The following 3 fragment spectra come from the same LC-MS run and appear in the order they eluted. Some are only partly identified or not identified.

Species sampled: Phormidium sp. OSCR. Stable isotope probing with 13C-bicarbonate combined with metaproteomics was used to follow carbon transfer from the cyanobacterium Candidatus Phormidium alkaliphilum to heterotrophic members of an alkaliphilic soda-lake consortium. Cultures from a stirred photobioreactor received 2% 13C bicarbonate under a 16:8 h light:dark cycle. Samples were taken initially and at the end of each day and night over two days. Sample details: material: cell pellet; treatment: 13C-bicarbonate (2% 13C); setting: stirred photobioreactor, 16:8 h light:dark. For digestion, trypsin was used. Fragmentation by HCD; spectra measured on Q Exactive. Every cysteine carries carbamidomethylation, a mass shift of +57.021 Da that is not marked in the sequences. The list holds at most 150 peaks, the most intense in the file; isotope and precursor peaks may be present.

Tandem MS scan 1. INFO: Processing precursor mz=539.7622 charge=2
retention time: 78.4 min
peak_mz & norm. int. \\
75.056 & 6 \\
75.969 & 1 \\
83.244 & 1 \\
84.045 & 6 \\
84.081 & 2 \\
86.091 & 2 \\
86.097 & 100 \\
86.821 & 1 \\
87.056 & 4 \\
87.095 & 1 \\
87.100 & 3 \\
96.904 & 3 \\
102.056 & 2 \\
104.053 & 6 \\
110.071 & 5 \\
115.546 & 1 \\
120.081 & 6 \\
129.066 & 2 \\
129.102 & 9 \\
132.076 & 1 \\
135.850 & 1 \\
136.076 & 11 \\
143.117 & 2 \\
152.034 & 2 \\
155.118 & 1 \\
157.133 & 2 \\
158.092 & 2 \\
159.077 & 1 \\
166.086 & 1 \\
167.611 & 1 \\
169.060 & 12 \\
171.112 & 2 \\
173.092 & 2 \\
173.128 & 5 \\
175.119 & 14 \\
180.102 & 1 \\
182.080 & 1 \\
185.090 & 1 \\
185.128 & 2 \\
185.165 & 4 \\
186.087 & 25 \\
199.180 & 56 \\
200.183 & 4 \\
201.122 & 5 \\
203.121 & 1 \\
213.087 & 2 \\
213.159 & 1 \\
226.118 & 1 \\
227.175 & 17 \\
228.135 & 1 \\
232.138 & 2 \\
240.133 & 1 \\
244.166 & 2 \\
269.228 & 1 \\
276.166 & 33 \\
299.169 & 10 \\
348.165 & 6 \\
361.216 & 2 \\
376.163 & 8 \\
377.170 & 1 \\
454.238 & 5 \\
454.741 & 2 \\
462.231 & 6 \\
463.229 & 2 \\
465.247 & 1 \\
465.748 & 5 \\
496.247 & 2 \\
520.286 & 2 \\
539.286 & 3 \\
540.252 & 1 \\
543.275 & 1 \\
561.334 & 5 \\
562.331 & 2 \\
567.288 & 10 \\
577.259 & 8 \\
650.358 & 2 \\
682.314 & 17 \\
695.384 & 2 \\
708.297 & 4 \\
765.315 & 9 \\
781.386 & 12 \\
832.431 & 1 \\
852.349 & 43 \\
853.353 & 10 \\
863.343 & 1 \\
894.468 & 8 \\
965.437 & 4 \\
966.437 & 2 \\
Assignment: ILSGMDADTR
Probability: 99%
Chemical formula: C43H75N13O17S; Precursor error: -2.4 ppm; Explained intensity: 56%
Interpreted peaks: 86.097: imm(L/I), 104.053: imm(M), 158.092: y1-NH3, 173.128: internal LS-CO, 175.119: y1, 199.180: a2, 200.183: a2+i, 201.122: internal LS, 227.175: b2, 276.166: y2, 462.231: y4, 577.259: y5, 708.297: y6, 765.315: y7, 852.349: y8, 853.353: y8+i, 965.437: y9, 966.437: y9+i

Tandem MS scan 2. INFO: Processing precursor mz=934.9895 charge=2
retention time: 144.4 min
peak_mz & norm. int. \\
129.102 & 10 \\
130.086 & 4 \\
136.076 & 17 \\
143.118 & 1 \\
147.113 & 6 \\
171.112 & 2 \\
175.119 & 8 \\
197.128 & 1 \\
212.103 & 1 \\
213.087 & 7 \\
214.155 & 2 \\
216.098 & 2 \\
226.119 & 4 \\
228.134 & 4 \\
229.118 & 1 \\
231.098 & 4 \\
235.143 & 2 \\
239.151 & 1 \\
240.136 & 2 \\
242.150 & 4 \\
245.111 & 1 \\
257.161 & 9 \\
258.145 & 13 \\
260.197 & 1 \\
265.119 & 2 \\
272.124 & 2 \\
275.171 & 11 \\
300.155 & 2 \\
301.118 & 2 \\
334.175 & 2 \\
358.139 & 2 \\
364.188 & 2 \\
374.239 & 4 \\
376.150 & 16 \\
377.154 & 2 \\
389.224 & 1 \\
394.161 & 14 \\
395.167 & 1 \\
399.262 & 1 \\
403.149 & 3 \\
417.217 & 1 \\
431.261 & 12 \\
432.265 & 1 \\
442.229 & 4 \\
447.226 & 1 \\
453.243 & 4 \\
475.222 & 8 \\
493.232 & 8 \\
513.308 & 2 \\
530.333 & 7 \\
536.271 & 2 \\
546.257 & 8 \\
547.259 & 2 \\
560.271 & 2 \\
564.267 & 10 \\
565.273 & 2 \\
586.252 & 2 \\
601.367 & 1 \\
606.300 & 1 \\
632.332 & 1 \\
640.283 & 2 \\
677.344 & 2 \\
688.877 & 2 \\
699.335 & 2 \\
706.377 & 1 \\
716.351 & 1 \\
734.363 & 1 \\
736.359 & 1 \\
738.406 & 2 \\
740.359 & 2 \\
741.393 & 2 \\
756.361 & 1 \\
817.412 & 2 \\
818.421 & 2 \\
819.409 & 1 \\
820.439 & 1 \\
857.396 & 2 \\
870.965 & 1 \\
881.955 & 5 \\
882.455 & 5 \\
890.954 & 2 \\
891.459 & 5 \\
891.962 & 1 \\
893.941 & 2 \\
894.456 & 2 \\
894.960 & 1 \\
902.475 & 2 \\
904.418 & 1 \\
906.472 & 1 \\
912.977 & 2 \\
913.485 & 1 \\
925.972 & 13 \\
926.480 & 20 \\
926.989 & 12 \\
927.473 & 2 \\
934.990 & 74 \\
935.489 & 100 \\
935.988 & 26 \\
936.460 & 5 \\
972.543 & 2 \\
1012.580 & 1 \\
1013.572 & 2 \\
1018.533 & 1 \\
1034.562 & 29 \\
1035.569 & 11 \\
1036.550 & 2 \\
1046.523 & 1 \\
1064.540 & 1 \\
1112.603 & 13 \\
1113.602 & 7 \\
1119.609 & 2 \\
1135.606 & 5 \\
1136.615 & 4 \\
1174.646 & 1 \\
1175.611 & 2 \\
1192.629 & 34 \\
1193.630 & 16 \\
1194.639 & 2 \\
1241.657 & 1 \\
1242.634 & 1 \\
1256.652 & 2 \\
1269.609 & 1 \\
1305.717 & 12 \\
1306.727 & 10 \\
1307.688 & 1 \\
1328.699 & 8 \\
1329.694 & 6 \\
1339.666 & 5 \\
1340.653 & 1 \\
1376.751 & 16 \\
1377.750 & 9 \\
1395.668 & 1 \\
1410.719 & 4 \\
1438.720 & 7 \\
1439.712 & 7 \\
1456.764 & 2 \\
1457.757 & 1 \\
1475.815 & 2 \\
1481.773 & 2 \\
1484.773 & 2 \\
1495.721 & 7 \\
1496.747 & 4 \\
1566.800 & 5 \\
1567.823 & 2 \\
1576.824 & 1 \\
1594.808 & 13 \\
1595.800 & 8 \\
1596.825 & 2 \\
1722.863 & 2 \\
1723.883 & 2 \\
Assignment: none found

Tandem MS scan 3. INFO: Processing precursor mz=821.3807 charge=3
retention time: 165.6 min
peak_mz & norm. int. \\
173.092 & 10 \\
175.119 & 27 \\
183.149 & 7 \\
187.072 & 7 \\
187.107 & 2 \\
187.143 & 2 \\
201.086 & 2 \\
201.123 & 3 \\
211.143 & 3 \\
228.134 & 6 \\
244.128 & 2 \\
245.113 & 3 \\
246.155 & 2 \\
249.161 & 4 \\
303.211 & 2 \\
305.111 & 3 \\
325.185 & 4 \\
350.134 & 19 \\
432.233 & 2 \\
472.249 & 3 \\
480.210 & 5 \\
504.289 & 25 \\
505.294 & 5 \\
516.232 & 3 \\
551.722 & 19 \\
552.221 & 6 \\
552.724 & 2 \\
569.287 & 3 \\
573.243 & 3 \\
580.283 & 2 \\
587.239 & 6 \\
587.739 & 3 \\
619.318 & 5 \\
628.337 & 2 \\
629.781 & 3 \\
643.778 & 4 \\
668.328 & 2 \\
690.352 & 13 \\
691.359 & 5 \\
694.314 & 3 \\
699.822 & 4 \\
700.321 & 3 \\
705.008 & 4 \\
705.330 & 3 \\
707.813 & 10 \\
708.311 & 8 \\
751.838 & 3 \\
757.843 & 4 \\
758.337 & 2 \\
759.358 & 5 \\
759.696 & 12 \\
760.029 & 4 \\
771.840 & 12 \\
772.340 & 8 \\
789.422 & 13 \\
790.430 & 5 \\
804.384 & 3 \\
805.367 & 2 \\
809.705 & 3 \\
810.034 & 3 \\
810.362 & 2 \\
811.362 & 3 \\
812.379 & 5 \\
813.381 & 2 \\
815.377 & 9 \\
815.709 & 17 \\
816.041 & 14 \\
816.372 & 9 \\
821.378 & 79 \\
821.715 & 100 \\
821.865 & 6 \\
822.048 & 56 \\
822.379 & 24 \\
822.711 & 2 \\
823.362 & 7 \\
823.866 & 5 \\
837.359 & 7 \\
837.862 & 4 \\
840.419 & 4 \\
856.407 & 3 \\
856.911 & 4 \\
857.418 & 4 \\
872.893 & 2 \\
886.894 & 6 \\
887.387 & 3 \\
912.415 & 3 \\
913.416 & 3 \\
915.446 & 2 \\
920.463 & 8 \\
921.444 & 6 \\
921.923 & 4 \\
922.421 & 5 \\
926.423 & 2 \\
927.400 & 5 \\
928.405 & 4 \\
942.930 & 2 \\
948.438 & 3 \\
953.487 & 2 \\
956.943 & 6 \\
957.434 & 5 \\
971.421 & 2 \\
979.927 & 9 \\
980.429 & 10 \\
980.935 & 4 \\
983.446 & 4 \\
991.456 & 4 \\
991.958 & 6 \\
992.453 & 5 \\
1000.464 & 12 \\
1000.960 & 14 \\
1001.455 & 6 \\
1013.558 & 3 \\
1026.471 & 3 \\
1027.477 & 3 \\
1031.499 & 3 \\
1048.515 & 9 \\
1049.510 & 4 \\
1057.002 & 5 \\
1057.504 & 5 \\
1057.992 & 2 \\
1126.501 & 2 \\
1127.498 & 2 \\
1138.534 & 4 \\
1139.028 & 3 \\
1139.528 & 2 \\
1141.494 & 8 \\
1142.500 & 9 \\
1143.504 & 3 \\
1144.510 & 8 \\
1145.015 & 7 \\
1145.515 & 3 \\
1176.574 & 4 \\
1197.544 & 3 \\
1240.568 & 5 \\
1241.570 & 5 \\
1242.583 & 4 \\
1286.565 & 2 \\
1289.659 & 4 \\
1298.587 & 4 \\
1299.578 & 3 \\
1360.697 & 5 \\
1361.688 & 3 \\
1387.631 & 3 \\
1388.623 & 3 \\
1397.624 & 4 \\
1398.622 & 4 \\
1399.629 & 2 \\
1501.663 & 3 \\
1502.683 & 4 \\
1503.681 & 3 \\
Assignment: GEYLSASQLDALQQMVADSNKR, carrying a calcium ion in place of two protons (+37.947 Da) at an undetermined site
Probability: 90%
Interpreted peaks: 175.119: y1, 187.072: b2, 201.123: internal LS, 303.211: y2, 350.134: b3, 504.289: y4, 505.294: y4+i, 580.283: y10-NH3(2+), 619.318: y5, 690.352: y6, 691.359: y6+i, 705.008: y19(3+), 759.358: y20(3+), 759.696: y20(3+)+i, 760.029: y20(3+)+2i, 789.422: y7, 790.430: y7+i, 805.367: y14-NH3(2+), 815.377: parent-H2O(3+), 815.709: parent-NH3(3+), 816.041: parent-NH3(3+)+i, 816.372: parent-NH3(3+)+2i, 821.378: parent(3+), 821.715: parent(3+)+i, 822.048: parent(3+)+2i, 822.379: parent(3+)+3i, 912.415: y16-H2O(2+), 920.463: y8, 948.438: y17-NH3(2+), 956.943: y17(2+), 991.456: y18-H2O(2+), 991.958: y18-NH3(2+), 992.453: y18-NH3(2+)+i, 1000.464: y18(2+), 1000.960: y18(2+)+i, 1001.455: y18(2+)+2i, 1031.499: y9-NH3, 1048.515: y9, 1049.510: y9+i, 1057.002: y19(2+), 1057.504: y19(2+)+i, 1138.534: y20(2+), 1139.028: y20(2+)+i, 1139.528: y20(2+)+2i, 1144.510: b21(2+), 1145.015: b21(2+)+i, 1145.515: b21(2+)+2i, 1176.574: y10, 1286.565: b12, 1289.659: y11, 1360.697: y12, 1361.688: y12+i